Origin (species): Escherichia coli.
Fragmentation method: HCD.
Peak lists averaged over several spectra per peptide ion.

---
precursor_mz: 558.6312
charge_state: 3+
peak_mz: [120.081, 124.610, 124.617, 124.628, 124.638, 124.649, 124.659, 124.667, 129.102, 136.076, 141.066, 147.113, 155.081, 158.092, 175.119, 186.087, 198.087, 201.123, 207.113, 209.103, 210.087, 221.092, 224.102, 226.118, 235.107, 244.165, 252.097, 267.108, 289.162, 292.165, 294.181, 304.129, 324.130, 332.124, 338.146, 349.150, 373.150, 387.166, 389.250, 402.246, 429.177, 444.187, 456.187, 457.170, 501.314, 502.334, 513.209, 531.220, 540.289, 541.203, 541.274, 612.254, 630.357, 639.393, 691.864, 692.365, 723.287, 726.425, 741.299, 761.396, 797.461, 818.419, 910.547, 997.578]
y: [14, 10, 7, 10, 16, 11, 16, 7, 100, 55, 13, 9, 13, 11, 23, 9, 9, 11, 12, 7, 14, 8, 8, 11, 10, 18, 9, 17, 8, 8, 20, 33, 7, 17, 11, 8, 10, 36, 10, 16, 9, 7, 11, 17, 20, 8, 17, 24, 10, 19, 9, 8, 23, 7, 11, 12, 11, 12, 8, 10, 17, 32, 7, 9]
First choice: YKPGAC(cam)SLASHITLR
Est. probability: 99%
Also possible: nothing close
Modifications: carbamidomethylation on C6
Monoisotopic mass: 1672.8719 Da
Matched intensity: 20%
Bond coverage: 9 of 14
Source protein: Glutathione S-transferase GstA (gstA, P0A9D2)
Order not shown by the fragments: Y1-K2, P3-C6, T13-L14
Fragment assignments: 136.076 Imm-Y; 175.119 y1; 797.461 y7; 726.425 y6; 692.365 y13 2+ 13C; 691.864 y13 2+; 158.092 y1-NH3; 389.250 y3; 997.578 y9; 292.165 b2; 502.334 y4; 910.547 y8; 639.393 y5